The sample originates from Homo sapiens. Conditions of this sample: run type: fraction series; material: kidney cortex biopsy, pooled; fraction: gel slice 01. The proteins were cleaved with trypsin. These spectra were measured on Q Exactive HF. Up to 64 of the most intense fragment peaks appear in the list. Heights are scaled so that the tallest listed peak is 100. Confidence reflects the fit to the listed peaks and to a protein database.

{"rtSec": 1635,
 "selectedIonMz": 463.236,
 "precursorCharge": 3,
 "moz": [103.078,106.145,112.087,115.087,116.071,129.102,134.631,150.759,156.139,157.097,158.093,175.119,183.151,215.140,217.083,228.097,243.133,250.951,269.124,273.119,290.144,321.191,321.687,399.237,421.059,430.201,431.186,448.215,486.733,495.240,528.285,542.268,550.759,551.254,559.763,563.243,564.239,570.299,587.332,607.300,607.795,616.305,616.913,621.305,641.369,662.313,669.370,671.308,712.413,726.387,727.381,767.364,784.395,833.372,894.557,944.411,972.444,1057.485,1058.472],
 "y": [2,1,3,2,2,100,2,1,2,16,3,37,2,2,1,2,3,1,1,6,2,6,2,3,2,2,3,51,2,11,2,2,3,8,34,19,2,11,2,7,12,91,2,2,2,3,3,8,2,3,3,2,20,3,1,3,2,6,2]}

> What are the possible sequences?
{"GVIERGNVDGTDR": "near certain, 99%"}

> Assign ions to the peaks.
129.102 [a2], 616.305 [y11++], 448.215 [y4], 175.119 [y1], 559.763 [y10++], 563.243 [y5], 157.097 [b2], 607.795 [y11-NH3++], 495.240 [y9++], 551.254 [y10-NH3++], 607.300 [b12++], 273.119 [y2-NH3], 550.759 [y10-H2O++], 726.387 [b7], 833.372 [y8], 243.133 [int. IE], 112.087 [imm. R-NH3], 431.186 [y4-NH3], 158.093 [y1-NH3], 399.237 [int. IER], 662.313 [y6], 972.444 [y9-NH3], 215.140 [int. IE-CO], 290.144 [y2], 486.733 [y9-NH3++], 430.201 [y4-H2O], 217.083 [int. TD]